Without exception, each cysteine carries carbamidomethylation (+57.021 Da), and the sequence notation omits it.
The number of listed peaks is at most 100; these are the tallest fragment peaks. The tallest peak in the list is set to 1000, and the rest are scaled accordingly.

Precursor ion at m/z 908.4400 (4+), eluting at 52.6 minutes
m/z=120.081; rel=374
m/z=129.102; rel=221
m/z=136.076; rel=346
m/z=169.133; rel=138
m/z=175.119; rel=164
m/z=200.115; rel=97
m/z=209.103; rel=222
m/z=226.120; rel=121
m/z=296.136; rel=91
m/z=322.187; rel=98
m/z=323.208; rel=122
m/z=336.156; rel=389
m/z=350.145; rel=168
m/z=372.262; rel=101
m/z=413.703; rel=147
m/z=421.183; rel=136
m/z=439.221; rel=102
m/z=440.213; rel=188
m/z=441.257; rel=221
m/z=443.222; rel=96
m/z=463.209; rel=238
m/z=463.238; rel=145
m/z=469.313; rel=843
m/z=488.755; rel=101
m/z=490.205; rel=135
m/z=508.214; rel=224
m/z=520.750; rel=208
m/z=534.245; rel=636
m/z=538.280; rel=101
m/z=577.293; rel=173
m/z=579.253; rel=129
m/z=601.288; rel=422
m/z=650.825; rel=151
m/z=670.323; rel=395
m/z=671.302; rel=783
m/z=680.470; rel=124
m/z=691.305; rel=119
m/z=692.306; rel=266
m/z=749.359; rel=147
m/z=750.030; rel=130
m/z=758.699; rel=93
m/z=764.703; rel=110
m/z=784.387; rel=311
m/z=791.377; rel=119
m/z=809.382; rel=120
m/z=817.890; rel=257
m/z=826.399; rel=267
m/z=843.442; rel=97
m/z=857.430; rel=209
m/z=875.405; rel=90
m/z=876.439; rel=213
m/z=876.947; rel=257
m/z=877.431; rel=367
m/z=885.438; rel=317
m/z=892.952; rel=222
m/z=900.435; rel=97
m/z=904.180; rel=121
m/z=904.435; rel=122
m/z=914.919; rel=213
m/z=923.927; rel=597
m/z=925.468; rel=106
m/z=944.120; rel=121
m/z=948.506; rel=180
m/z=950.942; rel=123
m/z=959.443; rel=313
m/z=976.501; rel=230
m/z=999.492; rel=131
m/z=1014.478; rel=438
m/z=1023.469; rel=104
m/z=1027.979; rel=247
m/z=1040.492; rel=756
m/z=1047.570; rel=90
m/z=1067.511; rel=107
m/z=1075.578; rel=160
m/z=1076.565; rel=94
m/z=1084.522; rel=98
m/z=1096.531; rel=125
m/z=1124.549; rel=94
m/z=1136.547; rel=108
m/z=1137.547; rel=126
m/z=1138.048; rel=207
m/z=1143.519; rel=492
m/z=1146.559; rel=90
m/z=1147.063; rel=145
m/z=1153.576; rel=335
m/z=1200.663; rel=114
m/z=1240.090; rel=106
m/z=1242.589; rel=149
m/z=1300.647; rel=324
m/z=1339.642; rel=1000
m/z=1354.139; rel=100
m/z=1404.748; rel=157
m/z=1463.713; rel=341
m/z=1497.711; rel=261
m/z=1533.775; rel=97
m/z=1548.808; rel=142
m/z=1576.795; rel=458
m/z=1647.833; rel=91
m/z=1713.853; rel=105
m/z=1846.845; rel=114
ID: (carb)-RLQCPQVDLFYLHAPDHGTPVEETLHACQR
Posterior probability: 99%
Elemental formula: C157H240N48O48S2; Matched intensity: 73%; Backbone bonds with an ion: 25 of 29; Source protein: Aflatoxin B1 aldehyde reductase member 2 (AKR7A2, O43488); Residues: 129-158; Taxon: Homo sapiens; Order taken from the database: L2-Q3, P5-Q6, G18-T19, C28-Q29
Ion assignments:
120.081,imm F
136.076,imm Y
175.119,y1+
200.115,b1+
209.103,int. HA
226.120,int. PQ
296.136,int. HGT
322.187,int. LHA
336.156,y5++
350.145,int. PDH
413.703,b6++
421.183,int. HAPD
440.213,int. PQVD
441.257,b3+
443.222,y7++
463.209,y3+
463.238,b7++
508.214,int. PDHGT
520.750,b8++
534.245,y4+
577.293,b9++
601.288,b4+
650.825,b10++
670.323,y11++
671.302,y5+
749.359,y13++
764.703,b19+++
784.387,y6+
817.890,y14++
826.399,b6+
857.430,b13++
875.405,y15++
885.438,y7+
892.952,b14++
904.180,parent-NH3++++
904.435,parent-NH3++++ isotope
914.919,y16-H2O++
923.927,y16++
925.468,b7+
950.942,y17-NH3++
959.443,y17++
1014.478,y8+
1023.469,b8-NH3+
1027.979,y18++
1040.492,b8+
1067.511,b17++
1084.522,y19++
1136.547,b9-NH3+
1137.547,b19-H2O++
1138.048,b19-NH3++
1143.519,y9+
1146.559,b19++
1147.063,b19++ isotope
1153.576,b9+
1242.589,y10+
1300.647,b10+
1339.642,y11+
1463.713,b11+
1497.711,y13+
1548.808,a12+
1576.795,b12+
1713.853,b13+
1846.845,y16+

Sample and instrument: The sample material stems from Homo sapiens. Experimental condition: clinical group: histologically normal; time: adult; material: natural killer cells; extract: basic reversed-phase peptide fractionation; method: basic reversed-phase fractionation, LTQ Orbitrap Elite; fraction: 16. Protein digestion was performed with trypsin. Fragmentation used: HCD.